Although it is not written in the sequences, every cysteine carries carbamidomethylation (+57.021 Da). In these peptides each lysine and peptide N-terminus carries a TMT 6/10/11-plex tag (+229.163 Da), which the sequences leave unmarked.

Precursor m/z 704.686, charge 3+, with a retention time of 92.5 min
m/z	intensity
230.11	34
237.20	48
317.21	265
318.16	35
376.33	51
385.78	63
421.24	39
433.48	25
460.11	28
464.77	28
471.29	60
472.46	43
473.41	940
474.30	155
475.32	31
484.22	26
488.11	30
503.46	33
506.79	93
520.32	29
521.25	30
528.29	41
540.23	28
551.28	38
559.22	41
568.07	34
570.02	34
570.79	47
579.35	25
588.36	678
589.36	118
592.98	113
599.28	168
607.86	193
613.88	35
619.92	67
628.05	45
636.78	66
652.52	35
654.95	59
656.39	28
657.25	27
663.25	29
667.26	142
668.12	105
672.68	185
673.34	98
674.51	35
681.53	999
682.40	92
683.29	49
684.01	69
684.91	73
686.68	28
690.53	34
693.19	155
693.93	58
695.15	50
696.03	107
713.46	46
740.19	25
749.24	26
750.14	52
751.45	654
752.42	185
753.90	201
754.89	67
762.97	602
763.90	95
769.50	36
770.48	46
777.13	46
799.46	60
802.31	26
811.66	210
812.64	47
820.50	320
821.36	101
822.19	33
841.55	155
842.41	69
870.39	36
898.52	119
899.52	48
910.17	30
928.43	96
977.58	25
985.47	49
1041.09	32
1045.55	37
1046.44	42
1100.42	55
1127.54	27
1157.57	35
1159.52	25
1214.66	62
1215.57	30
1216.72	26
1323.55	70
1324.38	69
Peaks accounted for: 376.33 [y(1) +K]; 473.41 [y(2) +P]; 588.36 [y(3) +D]; 751.45 [y(4) +Y]; 898.52 [y(5) +F]; 506.79 [y(7)^2 +GG]; 1127.54 [y(8) +D]; 592.98 [y(9)^2 +G]; 317.21 [b(1) +S]; 471.29 [b(3) +PG]; 528.29 [b(4) +G]; 599.28 [b(5) +A]; 656.39 [b(6) +G]; 713.46 [b(7) +G]; 770.48 [b(8) +G]; 841.55 [b(9) +A]; 421.24 [b(9)^2]; 928.43 [b(10) +S]; 464.77 [b(10)^2]; 985.47 [b(11) +G]; 1157.57 [b(13) +DG]; 1214.66 [b(14) +G]; 607.86 [b(14)^2]; 681.53 [b(15)^2 +F]; 762.97 [b(16)^2 +Y]; 820.50 [b(17)^2 +D]; 753.90 [b(16)-18^2]; 811.66 [b(17)-18^2]; 474.30 [y(2) isotope]; 589.36 [y(3) isotope]; 842.41 [b(9) isotope]; 899.52 [y(5) isotope]; 1215.57 [b(14) isotope]
Putative IDs:
  SPGGAGGGASGDGGFYDPK: almost certain
Mods: only the fixed ones | Chemical formula: C86[13C]8H140N22[15N]2O31 | Calculated monoisotopic mass: 2111.0325 Da | Cleavages seen: 17 of 18 | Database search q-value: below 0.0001 | Source protein: Isoform Alpha of Nectin-2 (NECTIN2, Q92692-2) | Residues: 393-411 | Species: Homo sapiens | Observed mass: 2111.036 Da | Residues whose order the peaks leave open: P2-G3

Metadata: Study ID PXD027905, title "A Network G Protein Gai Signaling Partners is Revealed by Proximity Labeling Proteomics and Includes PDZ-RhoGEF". Sample organism: Homo sapiens. Proteins were cut into peptides with trypsin. Mass spectrometer Orbitrap Fusion, fragmentation CID. MS2 resolution: low (0.5 m/z tolerance).